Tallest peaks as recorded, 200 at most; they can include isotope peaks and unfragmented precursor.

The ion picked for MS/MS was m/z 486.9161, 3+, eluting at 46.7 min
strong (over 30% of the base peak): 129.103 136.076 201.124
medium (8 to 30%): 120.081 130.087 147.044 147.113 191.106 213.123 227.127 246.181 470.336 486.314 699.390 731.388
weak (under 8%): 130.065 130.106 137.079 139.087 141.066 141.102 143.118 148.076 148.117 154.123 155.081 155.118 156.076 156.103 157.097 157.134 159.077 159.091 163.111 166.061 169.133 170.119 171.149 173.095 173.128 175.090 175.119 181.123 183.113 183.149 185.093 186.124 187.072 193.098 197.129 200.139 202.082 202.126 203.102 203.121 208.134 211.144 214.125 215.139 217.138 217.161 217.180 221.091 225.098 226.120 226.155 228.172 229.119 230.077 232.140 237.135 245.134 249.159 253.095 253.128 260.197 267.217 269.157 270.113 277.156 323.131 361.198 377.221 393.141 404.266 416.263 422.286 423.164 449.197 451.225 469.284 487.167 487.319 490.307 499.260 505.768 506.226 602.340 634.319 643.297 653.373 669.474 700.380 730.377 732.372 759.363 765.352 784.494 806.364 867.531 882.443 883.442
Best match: YGEVKNDYIMVK (0.99)
Elemental formula: C66H103N15O20S
Mass error: +2.8 ppm
Cleavages seen: 8 of 11
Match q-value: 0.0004
Source protein: Large ribosomal subunit protein uL3 (rpl3, Q8NKF4)
Location: 315-326
Measured neutral mass: 1457.726 Da
Peak identities: 136.076 immonium Y, 129.103 y1-H2O, 147.113 y1, 130.087 y1-NH3, 246.181 y2, 377.221 y3, 393.141 internal-NDY, 137.079 immonium Y isotope, 506.226 internal-NDYI, 221.091 b2, 653.373 y5, 882.443 y7, 490.307 y4, 505.768 y8++, 130.106 y1-H2O isotope, 228.172 y2-H2O, 806.364 b7, 449.197 b4, 193.098 a2, 883.442 y7 isotope, 148.117 y1 isotope

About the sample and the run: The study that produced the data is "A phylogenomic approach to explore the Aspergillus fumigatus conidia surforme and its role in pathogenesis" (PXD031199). enzyme=trypsin. Instrument for these spectra: Q Exactive HF.